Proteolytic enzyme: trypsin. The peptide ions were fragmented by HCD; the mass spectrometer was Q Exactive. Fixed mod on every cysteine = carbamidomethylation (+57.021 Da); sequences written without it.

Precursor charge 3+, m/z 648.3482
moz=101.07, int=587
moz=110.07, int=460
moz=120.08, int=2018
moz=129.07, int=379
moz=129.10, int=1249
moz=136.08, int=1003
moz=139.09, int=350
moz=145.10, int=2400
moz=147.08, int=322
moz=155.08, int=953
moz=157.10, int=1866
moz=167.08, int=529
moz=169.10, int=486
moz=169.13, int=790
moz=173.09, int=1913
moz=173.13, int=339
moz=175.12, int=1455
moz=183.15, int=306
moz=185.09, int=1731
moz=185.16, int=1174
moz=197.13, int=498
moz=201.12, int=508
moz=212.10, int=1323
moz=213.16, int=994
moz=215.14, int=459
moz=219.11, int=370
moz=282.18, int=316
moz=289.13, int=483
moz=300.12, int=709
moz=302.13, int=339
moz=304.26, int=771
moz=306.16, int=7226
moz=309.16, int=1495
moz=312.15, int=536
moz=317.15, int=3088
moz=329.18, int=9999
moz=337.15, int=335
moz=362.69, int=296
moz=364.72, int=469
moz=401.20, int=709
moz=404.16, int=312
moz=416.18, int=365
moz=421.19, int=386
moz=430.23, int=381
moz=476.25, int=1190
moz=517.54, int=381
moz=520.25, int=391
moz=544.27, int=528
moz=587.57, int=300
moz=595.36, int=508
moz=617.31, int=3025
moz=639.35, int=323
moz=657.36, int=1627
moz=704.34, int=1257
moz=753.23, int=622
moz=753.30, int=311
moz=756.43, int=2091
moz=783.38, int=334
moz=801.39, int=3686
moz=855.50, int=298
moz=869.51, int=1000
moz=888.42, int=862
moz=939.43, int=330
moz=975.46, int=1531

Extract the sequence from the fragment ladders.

A precursor at m/z 648.3482 with charge 3+ means a neutral mass of 1942.023 Da.

y series from the C-terminal end, starting value H2O + H+ (19.018):
y1 175.12: +156.10 = R
y2 306.16: +131.04 = M
y3 421.19: +115.03 = D
y4 520.25: +99.06 = V
y5 617.31: +97.06 = P
y6 704.34: +87.03 = S
y7 801.39: +97.05 = P
y8 888.42: +87.03 = S
y9 975.46: +87.04 = S
From: last y ion; to: whole peptide (MH+); difference: 967.57 = an unread stretch

b series, read from the N-terminus, beginning at a proton (1.007):
b2 173.09: +172.08 = a gap that could be A + T
b3 302.13: +129.04 = E
b4 416.18: +114.05 = N
b5 544.27: +128.09 = K
b6 657.36: +113.09 = L/I
b7 756.43: +99.07 = V
b8 869.51: +113.08 = L/I

Given the precursor mass, the b ion at 869.51 and the y ion at 975.46 break bonds that are 99.07 apart: V

From these steps alone: <gap 172.08>ENKLVLVSSPSPVDMR. Leu and Ile weigh the same, so both are written L.

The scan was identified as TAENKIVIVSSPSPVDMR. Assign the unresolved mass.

TA weighs 172.085, for the gap of 172.08.
Its calculated mass is 1942.019 Da, and the precursor gives 1942.023.

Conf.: high
Identified fragments: 145.10 [a2], 155.08 [b2-18], 157.10 [SP-28 internal], 167.08 [SP-18 internal], 169.13 [PV-28 internal], 173.09 [b2], 175.12 [y1], 185.09 [SP internal], 185.16 [IV-28 internal], 197.13 [PV internal], 213.16 [IV internal], 289.13 [y2-17], 302.13 [b3], 306.16 [y2], 309.16 [y5^2+], 312.15 [PVD internal], 329.18 [b6^2+], 401.20 [y7^2+], 404.16 [y3-17], 416.18 [b4], 421.19 [y3], 520.25 [y4], 544.27 [b5], 617.31 [y5], 639.35 [b6-18], 657.36 [b6], 704.34 [y6], 756.43 [b7], 783.38 [y7-18], 801.39 [y7], 869.51 [b8], 888.42 [y8], 975.46 [y9]